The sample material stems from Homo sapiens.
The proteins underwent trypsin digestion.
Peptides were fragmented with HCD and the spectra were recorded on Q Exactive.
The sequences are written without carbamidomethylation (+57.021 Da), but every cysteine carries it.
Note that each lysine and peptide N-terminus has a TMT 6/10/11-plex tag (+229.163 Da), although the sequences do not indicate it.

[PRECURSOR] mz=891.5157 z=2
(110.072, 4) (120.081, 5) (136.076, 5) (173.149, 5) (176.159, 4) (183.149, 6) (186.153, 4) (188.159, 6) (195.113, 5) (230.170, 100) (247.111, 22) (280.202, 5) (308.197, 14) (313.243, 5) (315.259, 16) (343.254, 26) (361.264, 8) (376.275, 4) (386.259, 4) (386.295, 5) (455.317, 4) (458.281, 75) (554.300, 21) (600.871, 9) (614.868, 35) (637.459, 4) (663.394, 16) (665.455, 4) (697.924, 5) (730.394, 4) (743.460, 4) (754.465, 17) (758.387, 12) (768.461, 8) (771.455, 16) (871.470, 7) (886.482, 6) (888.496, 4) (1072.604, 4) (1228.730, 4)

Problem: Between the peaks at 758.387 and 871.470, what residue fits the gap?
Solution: The observed gap, 113.083, agrees with the residue mass of leucine or isoleucine (L/I), 113.084.

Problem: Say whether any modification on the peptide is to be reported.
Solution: None.

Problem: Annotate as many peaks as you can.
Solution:
mz,ion
247.111,y_2
554.300,y_5
343.254,b_1
458.281,b_2
758.387,b_5
871.470,b_6
1228.730,b_7
614.868,b_7(2+)
663.394,b_8(2+)
768.461,b_10(2+)
315.259,a_1
730.394,a_5
195.113,internal-PP
308.197,internal-PPI
455.317,internal-KP
665.455,internal-IKPP
230.170,tag ion

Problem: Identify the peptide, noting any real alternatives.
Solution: LDGNEIKPPIPM (high, 99%)

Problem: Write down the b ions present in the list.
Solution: b1, b2, b5, b6, b7, b8 and b10.

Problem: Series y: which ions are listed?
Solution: y2 and y5.

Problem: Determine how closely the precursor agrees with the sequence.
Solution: Theoretical m/z = 891.5154, thus error = +0.3 ppm.